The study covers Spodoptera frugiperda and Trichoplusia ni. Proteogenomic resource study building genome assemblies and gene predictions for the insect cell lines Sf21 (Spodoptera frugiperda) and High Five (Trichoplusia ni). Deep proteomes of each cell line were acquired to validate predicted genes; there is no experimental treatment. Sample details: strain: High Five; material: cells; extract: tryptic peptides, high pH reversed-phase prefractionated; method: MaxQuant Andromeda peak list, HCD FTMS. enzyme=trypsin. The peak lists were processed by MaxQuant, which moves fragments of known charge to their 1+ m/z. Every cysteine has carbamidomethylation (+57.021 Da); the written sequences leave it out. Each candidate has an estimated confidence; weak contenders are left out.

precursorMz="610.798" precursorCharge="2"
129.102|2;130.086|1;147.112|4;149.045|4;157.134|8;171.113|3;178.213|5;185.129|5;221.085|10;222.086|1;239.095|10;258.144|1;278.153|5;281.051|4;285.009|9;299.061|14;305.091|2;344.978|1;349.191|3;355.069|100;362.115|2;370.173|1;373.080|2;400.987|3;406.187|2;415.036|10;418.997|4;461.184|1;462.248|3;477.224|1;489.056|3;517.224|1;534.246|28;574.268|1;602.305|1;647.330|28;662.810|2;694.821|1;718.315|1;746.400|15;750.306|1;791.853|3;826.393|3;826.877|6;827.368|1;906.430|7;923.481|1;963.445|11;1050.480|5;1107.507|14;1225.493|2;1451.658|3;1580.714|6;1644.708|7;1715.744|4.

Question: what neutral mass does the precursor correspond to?
1219.581 Da. Working: subtract the proton mass 1.00728 from the m/z, then multiply by 2.

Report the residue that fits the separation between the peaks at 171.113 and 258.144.
Gap of 87.031 observed, consistent with residue mass 87.032 for serine (S).

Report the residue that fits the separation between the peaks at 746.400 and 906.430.
Gap: 160.030 | Match: cysteine (C) with carbamidomethylation | Residue mass: 160.031

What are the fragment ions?
b2 171.11; b3 258.14; internal-SGC 305.09; internal-GSGC 362.12; y3 406.19; y4 477.22; y5-NH3 517.22; y5 534.25; b6 574.27; y6 647.33; y7 746.40; y8 906.43; y9 963.45; y10 1050.48; y11 1107.51

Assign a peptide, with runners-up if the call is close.
IGSGCVIGAACR
Conf.: confident, 99%

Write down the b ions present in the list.
b2, b3 and b6.

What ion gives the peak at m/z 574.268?
m/z 574.268 is labelled b6, which refers to the first 6 residues (IGSGCV), charge 1+.

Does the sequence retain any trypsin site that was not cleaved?
Missed sites: 0.

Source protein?
Dynactin subunit 6 (LOC118268270, A0A2H1W361, Spodoptera frugiperda), residues 112 to 123; number of other genes with the same peptide: 1.